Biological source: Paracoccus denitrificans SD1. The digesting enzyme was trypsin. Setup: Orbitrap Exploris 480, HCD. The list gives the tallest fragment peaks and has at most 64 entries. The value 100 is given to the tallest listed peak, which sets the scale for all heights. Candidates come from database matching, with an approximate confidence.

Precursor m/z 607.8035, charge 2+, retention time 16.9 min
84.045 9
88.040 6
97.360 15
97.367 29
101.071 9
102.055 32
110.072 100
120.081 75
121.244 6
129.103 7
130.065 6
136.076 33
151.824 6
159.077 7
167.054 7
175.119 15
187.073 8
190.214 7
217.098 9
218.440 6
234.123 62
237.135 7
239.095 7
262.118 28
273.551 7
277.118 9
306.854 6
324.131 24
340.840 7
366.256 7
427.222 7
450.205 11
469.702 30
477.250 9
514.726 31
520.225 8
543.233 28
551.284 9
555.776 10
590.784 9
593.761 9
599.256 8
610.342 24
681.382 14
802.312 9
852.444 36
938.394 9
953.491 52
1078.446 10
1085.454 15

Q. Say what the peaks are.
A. 175.12 (y1+ +R), 610.34 (y5+), 681.38 (y6+ +A), 852.44 (y8+ +GN), 953.49 (y9+ +T), 477.25 (y9++), 262.12 (b2+ +NF), 234.12 (a2+), 159.08 (int. TG), 84.05 (imm(Q-NH3)), 101.07 (imm(Q)), 110.07 (imm(H)), 120.08 (imm(F))

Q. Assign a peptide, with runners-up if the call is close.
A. {"NFTGNAGHQLR": 0.99}